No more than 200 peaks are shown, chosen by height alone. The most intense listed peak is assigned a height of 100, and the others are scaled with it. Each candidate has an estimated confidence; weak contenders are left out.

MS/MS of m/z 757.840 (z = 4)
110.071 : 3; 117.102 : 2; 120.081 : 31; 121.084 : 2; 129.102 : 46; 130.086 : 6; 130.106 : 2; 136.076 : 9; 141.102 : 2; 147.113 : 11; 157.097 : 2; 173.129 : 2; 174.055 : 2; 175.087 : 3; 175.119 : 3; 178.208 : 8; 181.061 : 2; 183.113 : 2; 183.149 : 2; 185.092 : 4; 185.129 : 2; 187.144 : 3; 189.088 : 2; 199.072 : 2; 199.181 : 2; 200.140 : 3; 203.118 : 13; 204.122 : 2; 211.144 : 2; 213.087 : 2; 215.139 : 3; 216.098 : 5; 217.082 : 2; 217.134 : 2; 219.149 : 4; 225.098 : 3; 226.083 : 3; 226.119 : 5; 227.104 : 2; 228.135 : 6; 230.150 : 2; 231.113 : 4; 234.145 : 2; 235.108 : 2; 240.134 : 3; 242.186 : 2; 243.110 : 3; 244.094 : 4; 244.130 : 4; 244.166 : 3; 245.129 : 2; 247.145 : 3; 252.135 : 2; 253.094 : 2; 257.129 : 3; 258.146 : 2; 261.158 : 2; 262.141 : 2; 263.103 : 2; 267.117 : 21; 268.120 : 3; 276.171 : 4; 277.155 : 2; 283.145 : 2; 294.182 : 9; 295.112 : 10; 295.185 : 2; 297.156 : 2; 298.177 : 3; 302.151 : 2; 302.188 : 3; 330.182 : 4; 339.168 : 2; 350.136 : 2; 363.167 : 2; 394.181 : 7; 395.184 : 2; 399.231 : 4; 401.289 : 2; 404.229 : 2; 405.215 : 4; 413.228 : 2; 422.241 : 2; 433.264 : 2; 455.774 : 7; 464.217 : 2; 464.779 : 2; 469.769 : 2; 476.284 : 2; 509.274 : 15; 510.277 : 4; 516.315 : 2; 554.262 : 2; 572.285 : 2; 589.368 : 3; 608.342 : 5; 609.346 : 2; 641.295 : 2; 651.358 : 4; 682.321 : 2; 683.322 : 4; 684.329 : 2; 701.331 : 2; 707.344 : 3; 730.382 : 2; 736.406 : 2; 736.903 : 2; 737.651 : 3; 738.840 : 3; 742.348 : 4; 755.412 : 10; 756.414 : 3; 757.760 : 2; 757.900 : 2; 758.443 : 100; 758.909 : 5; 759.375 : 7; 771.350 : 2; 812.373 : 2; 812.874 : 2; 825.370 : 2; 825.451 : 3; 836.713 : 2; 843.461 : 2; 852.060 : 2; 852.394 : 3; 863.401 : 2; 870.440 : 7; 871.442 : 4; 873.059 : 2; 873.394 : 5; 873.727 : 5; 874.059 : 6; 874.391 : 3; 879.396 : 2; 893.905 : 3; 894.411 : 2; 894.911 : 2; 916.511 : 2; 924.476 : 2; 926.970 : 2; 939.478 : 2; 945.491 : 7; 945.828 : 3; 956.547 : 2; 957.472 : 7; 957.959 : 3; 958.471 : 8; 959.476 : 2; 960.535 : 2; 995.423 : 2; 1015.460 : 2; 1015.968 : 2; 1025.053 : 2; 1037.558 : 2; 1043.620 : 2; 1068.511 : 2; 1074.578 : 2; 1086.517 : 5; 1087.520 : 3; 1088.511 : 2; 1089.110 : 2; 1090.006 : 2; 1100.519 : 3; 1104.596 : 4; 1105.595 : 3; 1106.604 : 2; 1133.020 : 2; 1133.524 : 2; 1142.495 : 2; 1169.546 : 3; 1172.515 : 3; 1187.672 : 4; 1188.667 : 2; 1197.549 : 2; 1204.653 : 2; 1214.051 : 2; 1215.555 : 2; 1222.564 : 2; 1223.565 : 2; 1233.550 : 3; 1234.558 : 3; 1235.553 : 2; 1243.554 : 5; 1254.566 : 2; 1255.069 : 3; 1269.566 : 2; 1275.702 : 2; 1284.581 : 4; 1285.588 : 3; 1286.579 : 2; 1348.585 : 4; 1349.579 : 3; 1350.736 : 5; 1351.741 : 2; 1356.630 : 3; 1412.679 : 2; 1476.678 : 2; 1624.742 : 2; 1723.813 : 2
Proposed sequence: M(+15.99)FVQNESFDKYFKDM(+15.99)ESDFVSQFK, confident
Calculated monoisotopic mass: 3027.3307 Da; Intensity explained: 46%; Bond coverage: 18 of 23; Order not fixed by the main ion series: M1-F2, Q4-F8
Interpreted peaks: y1 +K = 147.11, y2 +F = 294.18, y3 +Q = 422.24, y4 +S = 509.27, y5 +V = 608.34, y6 +F = 755.41, y7 +D = 870.44, y8 +S = 957.47, y9 +E = 1086.52, y10 +M(+15.99) = 1233.55, y11 +D = 1348.59, y12 +K = 1476.68, y12++ = 738.84, y13++ +F = 812.37, y14++ +Y = 893.91, y15++ +K = 957.96, y16++ +D = 1015.46, b2 +M(+15.99)F = 295.11, b3 +V = 394.18, y1-H2O = 129.10, y1-NH3 = 130.09, y2-H2O = 276.17, y2-NH3 = 277.16, y3-H2O = 404.23, y3-NH3 = 405.22, y9-H2O = 1068.51, y10-CH4SO = 1169.55, y11-CH4SO = 1284.58, y12-CH4SO = 1412.68, b2-CH4SO = 231.11, b3-CH4SO = 330.18, b5-CH4SO = 572.29, b6-CH4SO = 701.33, a2 = 267.12, ES-CO internal = 189.09, ES-H2O internal = 199.07, VQ-CO internal = 200.14, SQ internal = 216.10, ES internal = 217.08, FV-CO internal = 219.15, NE-H2O internal = 226.08, VQ internal = 228.14, SF internal = 235.11, QN internal = 243.11, NE internal = 244.09, DK internal = 244.13, FV internal = 247.15, FD internal = 263.10, SFD internal = 350.14, SQF internal = 363.17, FDKY internal = 554.26, immonium F = 120.08, immonium Y = 136.08, immonium F isotope = 121.08, y1-H2O isotope = 130.11, a2 isotope = 268.12, y2 isotope = 295.19, b3 isotope = 395.18, y4 isotope = 510.28, y5 isotope = 609.35, y6 isotope = 756.41, y13++ isotope = 812.87, y7 isotope = 871.44, y14++ isotope = 894.41, y14++ 2nd isotope = 894.91, y8 isotope = 958.47, y8 2nd isotope = 959.48, y16++ isotope = 1015.97, y9 isotope = 1087.52, y9 2nd isotope = 1088.51, y10 isotope = 1234.56, y10 2nd isotope = 1235.55, y11-CH4SO isotope = 1285.59, y11-CH4SO 2nd isotope = 1286.58, y11 isotope = 1349.58

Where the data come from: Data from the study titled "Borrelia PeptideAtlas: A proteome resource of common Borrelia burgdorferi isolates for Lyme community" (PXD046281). Species sampled: Borreliella burgdorferi.